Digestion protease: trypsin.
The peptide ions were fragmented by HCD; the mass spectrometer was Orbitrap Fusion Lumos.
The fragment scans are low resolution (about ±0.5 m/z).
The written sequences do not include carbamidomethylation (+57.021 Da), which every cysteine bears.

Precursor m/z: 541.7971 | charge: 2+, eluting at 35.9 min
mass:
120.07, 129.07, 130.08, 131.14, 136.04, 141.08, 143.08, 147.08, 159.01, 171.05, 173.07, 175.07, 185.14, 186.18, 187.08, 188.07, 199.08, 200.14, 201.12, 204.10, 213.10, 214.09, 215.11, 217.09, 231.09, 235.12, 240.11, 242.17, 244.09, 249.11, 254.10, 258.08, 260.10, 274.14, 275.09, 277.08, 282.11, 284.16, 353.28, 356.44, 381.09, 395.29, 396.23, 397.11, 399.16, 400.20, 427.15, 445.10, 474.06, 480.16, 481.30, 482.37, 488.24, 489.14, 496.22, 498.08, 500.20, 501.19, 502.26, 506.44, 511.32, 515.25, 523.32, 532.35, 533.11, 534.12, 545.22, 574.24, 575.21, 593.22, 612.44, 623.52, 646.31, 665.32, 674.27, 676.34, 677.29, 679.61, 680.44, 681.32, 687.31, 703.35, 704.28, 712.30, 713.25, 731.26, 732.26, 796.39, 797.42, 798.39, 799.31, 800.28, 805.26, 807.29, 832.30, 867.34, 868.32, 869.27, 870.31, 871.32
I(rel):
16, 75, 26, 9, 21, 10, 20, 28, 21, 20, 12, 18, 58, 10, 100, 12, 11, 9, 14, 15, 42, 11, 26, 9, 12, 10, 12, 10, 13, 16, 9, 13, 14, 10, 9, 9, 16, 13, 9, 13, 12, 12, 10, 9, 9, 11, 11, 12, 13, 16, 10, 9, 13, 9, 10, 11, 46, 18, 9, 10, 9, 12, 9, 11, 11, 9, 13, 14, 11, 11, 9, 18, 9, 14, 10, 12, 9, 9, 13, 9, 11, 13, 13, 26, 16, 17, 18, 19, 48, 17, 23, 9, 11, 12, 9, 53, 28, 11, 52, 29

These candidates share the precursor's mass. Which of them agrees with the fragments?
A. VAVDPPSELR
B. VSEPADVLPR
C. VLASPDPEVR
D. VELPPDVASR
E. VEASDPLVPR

Candidate C.

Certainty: 0.99
Assigned peaks: 175.07 -> y(1), 185.14 -> a(2), 213.10 -> b(2), 274.14 -> y(2), 284.16 -> b(3), 500.20 -> y(4), 501.19 -> y(4) isotope, 712.30 -> y(6), 799.31 -> y(7), 800.28 -> y(7) isotope, 870.31 -> y(8), 871.32 -> y(8) isotope